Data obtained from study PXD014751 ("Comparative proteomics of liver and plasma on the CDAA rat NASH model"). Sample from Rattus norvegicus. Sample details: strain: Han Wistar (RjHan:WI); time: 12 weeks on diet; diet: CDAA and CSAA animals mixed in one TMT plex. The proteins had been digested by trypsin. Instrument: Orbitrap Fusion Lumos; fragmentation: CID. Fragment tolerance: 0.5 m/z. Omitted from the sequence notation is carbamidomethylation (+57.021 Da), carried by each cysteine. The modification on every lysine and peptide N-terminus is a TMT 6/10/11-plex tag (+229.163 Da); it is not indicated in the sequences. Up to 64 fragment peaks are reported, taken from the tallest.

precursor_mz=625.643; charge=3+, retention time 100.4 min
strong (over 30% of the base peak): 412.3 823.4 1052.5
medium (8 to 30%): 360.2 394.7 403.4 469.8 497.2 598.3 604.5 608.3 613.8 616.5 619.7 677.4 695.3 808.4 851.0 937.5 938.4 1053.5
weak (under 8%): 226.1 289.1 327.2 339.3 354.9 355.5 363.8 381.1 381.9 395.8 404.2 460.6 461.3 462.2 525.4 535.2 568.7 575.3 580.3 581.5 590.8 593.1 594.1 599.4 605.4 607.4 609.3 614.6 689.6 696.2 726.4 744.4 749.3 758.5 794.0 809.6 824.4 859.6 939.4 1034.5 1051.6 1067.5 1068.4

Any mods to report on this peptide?
No, there is none to report.

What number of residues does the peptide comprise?
It contains 15 residues.

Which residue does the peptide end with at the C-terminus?
Arginine, i.e. R.

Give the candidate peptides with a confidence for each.
SSGFSLEDPQTHANR
Match probability: 99%

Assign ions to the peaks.
289.1: y2
360.2: y3
497.2: y4
598.3: y5
726.4: y6
823.4: y7
412.3: y7++
1067.5: y9
590.8: y10++
461.3: b3
608.3: b4
695.3: b5
808.4: b6
937.5: b7
1052.5: b8
575.3: b9++
758.5: b12++
794.0: b13++
851.0: b14++
403.4: y7-H2O++
677.4: b5-H2O
1034.5: b8-H2O
619.7: precursor-H2O+++
462.2: b3 isotope
599.4: y5 isotope
609.3: b4 isotope
696.2: b5 isotope
809.6: b6 isotope
824.4: y7 isotope
1053.5: b8 isotope
1068.4: y9 isotope